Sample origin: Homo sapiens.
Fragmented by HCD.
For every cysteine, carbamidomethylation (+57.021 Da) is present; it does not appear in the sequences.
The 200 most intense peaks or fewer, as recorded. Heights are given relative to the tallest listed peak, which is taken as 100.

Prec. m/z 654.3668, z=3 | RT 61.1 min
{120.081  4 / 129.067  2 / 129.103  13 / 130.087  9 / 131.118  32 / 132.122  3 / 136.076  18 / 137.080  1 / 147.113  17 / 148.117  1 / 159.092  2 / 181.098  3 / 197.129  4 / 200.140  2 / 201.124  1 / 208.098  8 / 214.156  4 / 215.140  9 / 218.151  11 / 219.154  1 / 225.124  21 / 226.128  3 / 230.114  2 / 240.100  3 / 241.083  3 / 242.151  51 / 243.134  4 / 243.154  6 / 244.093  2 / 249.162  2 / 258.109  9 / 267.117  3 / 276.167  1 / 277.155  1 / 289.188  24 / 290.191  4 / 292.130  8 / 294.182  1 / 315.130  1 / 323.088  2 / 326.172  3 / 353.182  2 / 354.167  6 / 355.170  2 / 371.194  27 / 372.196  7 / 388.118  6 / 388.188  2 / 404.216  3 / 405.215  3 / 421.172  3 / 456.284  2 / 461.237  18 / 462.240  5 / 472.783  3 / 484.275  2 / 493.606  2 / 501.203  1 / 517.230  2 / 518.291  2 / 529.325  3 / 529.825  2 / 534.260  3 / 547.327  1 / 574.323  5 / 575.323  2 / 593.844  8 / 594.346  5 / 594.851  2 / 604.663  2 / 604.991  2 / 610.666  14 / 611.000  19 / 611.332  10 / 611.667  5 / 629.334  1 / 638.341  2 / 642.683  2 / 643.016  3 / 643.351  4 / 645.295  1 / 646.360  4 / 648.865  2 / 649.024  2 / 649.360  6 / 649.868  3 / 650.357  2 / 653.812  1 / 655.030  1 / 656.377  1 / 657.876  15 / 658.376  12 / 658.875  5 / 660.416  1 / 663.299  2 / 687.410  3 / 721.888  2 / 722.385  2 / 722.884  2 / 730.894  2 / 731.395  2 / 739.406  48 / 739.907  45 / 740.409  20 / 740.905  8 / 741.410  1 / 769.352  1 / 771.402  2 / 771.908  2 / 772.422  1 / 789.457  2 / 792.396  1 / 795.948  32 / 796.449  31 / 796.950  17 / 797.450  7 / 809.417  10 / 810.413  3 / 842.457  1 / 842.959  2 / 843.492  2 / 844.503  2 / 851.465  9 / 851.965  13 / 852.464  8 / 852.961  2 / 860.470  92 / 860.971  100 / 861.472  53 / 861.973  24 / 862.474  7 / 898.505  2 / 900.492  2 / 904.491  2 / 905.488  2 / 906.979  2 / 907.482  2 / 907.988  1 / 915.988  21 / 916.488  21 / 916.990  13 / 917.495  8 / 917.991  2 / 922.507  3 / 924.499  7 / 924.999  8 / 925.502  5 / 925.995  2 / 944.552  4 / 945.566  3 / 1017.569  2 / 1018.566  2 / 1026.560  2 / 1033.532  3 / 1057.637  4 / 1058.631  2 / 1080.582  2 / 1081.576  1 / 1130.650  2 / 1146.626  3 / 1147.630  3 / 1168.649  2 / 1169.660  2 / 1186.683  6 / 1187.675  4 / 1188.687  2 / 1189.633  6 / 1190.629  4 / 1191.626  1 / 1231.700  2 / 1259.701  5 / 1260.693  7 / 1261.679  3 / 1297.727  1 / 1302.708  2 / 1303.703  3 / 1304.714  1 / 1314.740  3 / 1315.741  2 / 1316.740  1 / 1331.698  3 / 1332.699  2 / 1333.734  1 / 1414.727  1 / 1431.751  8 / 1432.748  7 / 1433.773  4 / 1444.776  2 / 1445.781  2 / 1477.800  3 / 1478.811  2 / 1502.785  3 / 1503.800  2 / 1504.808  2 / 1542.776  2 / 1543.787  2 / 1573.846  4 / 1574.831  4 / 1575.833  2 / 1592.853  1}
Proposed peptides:
1) LQEIYQELTRLKAAVGE, firm
PTMs: none
Formula: C87H145N23O28
Calculated monoisotopic mass: 1960.0629 Da
Error: +8.0 ppm
Explained intensity: 67%
Annotated peaks: 136.076 is imm(Y) | 137.080 is imm(Y) M+1 | 197.129 is internal LT-H2O | 200.140 is internal KA | 214.156 is a2 | 215.140 is internal LT | 225.124 is b2-NH3 | 226.128 is b2-NH3 M+1 | 230.114 is internal QE-CO | 240.100 is internal QE-H2O | 242.151 is b2 | 243.134 is internal EI | 243.154 is b2 M+1 | 249.162 is internal IY-CO | 258.109 is internal QE | 277.155 is internal IY | 292.130 is internal YQ | 353.182 is b3-H2O | 354.167 is b3-NH3 | 355.170 is b3-NH3 M+1 | 371.194 is b3 | 372.196 is b3 M+1 | 405.215 is internal IYQ | 421.172 is internal YQE | 456.284 is a4 | 472.783 is y9++ | 484.275 is b4 | 529.325 is y10++ | 529.825 is y10++ M+1 | 534.260 is internal QEIY | 574.323 is y6 | 575.323 is y6 M+1 | 593.844 is y11++ | 594.346 is y11++ M+1 | 594.851 is y11++ M+2 | 629.334 is b5-H2O | 648.865 is y12-H2O++ | 649.360 is y12-NH3++ | 657.876 is y12++ | 658.376 is y12++ M+1 | 658.875 is y12++ M+2 | 687.410 is y7 | 730.894 is y13-NH3++ | 731.395 is y13-NH3++ M+1 | 739.406 is y13++ | 739.907 is y13++ M+1 | 740.409 is y13++ M+2 | 740.905 is y13++ M+3 | 795.948 is y14++ | 796.449 is y14++ M+1 | 796.950 is y14++ M+2 | 797.450 is y14++ M+3 | 851.465 is y15-H2O++ | 851.965 is y15-NH3++ | 852.464 is y15-NH3++ M+1 | 852.961 is y15-NH3++ M+2 | 860.470 is y15++ | 860.971 is y15++ M+1 | 861.472 is y15++ M+2 | 861.973 is y15++ M+3 | 898.505 is b16-H2O++ | 915.988 is y16-NH3++ | 916.488 is y16-NH3++ M+1 | 916.990 is y16-NH3++ M+2 | 917.495 is y16-NH3++ M+3 | 924.499 is y16++ | 924.999 is y16++ M+1 | 925.502 is y16++ M+2 | 944.552 is y9 | 1057.637 is y10 | 1058.631 is y10 M+1 | 1169.660 is y11-NH3 | 1186.683 is y11 | 1297.727 is y12-NH3 | 1314.740 is y12 | 1315.741 is y12 M+1 | 1316.740 is y12 M+2 | 1477.800 is y13 | 1478.811 is y13 M+1 | 1573.846 is y14-NH3